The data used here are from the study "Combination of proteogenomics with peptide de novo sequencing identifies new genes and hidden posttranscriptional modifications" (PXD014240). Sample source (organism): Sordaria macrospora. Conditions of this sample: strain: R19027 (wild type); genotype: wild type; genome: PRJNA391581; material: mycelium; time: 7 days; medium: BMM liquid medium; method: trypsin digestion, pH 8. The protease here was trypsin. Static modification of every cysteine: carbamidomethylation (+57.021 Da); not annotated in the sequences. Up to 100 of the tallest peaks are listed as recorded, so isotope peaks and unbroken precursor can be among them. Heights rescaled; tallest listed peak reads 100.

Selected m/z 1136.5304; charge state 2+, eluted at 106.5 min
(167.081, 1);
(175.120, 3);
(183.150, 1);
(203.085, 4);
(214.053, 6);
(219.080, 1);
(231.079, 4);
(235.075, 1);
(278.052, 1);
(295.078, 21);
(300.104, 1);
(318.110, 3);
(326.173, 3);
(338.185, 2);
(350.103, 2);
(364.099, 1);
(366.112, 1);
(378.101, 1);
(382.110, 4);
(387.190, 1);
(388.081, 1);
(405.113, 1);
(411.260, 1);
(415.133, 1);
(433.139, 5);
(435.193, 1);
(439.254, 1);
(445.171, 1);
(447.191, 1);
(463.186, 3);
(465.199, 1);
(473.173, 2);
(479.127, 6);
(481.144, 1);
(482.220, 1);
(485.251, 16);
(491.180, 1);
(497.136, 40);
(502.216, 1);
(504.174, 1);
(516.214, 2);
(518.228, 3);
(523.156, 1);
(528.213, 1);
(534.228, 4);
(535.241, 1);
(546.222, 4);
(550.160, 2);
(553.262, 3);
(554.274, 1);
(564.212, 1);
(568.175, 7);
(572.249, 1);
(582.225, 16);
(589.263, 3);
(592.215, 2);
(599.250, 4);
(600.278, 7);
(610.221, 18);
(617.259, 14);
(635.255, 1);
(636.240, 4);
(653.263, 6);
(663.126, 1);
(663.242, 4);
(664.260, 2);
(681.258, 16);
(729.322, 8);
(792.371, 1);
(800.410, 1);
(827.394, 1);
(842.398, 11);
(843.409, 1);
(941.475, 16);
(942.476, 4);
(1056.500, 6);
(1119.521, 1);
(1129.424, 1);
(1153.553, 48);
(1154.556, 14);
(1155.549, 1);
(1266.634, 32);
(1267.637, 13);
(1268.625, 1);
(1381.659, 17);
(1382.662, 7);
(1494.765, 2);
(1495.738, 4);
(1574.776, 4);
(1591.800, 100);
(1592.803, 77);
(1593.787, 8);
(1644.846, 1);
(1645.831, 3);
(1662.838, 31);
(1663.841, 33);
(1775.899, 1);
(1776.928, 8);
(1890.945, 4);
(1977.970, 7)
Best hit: M[Oxidation]M[Oxidation]SDIAPIDLPDVIEDFYR (very strong, 99%)
PTMs: oxidation on M1 and oxidation on M2; Formula: C100H154N22O34S2; Theoretical neutral mass: 2271.0439 Da; Mass error: +1.0 ppm; Intensity explained: 86%; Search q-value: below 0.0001; Stretches of unproven order: P7-I8
Fragment annotation:
mz,ion
175.120,y1
231.079,b2-CH4SO
235.075,int. M[Oxidation]S
295.078,b2
318.110,b3-CH4SO
326.173,int. PID
338.185,y2
350.103,int. M[Oxidation]SD
364.099,b3-H2O
382.110,b3
387.190,int. SDIA
433.139,b4-CH4SO
439.254,int. PIDL
463.186,int. M[Oxidation]SDI
479.127,b4-H2O
485.251,y3
497.136,b4
546.222,b5-CH4SO
582.225,a5
592.215,b5-H2O
600.278,y4
610.221,b5
617.259,b6-CH4SO
653.263,a6
663.242,b6-H2O
681.258,b6
729.322,y5
827.394,b8-CH4SO
842.398,y6
941.475,y7
942.476,y7 13C
1056.500,y8
1153.553,y9
1154.556,y9 13C
1155.549,y9 13C2
1266.634,y10
1267.637,y10 13C
1381.659,y11
1382.662,y11 13C
1574.776,y13-NH3
1591.800,y13
1592.803,y13 13C
1662.838,y14
1663.841,y14 13C
1890.945,y16
1977.970,y17